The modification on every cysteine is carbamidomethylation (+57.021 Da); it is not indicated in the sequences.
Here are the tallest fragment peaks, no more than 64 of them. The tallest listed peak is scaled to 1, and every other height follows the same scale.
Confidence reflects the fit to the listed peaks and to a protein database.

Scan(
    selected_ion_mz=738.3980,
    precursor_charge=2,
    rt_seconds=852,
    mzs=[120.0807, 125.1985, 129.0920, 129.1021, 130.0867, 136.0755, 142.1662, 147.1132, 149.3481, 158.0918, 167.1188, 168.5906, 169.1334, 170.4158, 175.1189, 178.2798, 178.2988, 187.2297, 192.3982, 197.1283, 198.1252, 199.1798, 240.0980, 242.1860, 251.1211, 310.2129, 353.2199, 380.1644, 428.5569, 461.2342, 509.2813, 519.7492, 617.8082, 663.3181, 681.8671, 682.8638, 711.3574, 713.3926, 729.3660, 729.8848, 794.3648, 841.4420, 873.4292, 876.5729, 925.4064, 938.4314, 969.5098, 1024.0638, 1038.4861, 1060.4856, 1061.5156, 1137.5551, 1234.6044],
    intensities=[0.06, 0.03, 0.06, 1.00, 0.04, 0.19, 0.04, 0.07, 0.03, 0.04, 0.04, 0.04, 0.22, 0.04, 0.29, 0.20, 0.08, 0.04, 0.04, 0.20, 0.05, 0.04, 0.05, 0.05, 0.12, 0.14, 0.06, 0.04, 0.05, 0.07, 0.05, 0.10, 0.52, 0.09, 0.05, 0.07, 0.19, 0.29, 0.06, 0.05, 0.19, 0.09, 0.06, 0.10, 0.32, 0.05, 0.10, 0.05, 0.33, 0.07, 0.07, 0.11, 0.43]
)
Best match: IKPVLMMNKMDR - 0.99
Mass error: -0.5 ppm | Intensity explained: 39% | Bond coverage: 7 of 11 | From protein: Elongation factor 2 (Eef2, P58252) | Measured neutral mass: 1474.781 Da | Residues whose order the peaks leave open: I1-K2, N8-D11
Explained peaks: {"158.0918": "y1-NH3", "175.1189": "y1", "242.1860": "b2", "310.2129": "int. PVL", "519.7492": "y8++", "617.8082": "y10++", "663.3181": "y5", "729.8848": "precursor-NH3++", "794.3648": "y6", "925.4064": "y7", "1038.4861": "y8", "1137.5551": "y9", "1234.6044": "y10"}

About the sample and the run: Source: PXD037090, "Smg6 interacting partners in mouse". The sample under study is from Mus musculus. The sample: material: chromatoid body from testis; genotype: control (Smg6 floxed, Ngn3-Cre negative); extract: DDX4 immunoprecipitation (chromatoid body isolation). For digestion, trypsin was used. Instrument = LTQ Orbitrap Elite; fragmentation = HCD.